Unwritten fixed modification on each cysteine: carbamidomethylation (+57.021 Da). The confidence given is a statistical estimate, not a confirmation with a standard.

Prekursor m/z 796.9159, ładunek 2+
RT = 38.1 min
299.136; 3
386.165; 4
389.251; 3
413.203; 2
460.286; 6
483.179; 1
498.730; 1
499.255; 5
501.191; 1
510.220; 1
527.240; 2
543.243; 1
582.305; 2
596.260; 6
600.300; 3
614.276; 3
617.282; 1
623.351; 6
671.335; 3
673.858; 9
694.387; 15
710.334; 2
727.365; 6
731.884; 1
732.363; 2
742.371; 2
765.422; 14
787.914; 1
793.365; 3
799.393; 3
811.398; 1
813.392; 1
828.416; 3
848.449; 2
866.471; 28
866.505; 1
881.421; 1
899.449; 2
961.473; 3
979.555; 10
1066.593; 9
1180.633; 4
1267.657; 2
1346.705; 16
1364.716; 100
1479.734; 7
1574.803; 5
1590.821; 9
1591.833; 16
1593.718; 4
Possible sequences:
#1 IDPSNSLTAAYALTR (very strong)
Formula: C69H113N19O24 | Precursor error: -2.1 ppm | Share of listed intensity explained: 81% | Cleavages seen: 12 of 14 | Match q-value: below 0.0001 | Protein match: NAD-specific glutamate dehydrogenase GdhZ (gdhZ, A0A0H3C571)
Fragment annotation: 1364.716 is y13, 866.471 is y8, 1346.705 is y13-H2O, 694.387 is y6, 765.422 is y7, 979.555 is y9, 1066.593 is y10, 673.858 is y13-H2O++, 1479.734 is y14, 596.260 is b6-H2O, 460.286 is y4, 623.351 is y5, 727.365 is b7, 499.255 is a5, 1180.633 is y11, 386.165 is internal PSNS, 299.136 is internal PSN, 389.251 is y3, 828.416 is b8, 600.300 is internal PSNSLT, 614.276 is b6, 1267.657 is y12, 899.449 is b9, 527.240 is b5, 413.203 is b4, 582.305 is y11-NH3++, 710.334 is b7-NH3, 787.914 is prec-H2O++, 510.220 is b5-NH3

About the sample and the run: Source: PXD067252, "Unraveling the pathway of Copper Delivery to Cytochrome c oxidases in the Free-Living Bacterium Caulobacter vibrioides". The sample comes from Caulobacter vibrioides NA1000. Experimental condition: strain: NA1000; material: whole cells. The proteins had been digested by trypsin. Acquisition instrument: timsTOF Pro.